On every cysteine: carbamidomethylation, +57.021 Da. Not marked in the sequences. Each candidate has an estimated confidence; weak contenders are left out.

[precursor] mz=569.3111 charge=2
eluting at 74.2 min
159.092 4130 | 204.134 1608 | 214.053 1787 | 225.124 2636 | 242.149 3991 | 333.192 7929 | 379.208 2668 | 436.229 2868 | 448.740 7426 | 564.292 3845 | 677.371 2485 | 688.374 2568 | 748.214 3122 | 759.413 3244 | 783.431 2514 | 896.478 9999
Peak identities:
896.478  y7
333.192  y2
448.740  y7(2+)
159.092  imm(W)
242.149  b2
564.292  b5
759.413  y6
436.229  internal-HANL
379.208  b3
225.124  b2-NH3
688.374  y5
677.371  b6
First choice: LQHANLQWK
Assignment confidence: 0.99
Alternatives: none found
Error: -1.3 ppm | Share of listed intensity explained: 86% | Backbone bonds with an ion: 6 of 8 | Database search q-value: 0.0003 | Measured neutral mass: 1136.608 Da | Order taken from the database: L1-Q2, W8-K9

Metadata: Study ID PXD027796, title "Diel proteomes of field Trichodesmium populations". Sample details: organism: Trichodesmium; material: colonies of mixed morphology; setting: open ocean surface, subtropical Atlantic; extract: SDS protein extract, tryptic digest. The protease used was trypsin. Spectrometer: Q Exactive HF.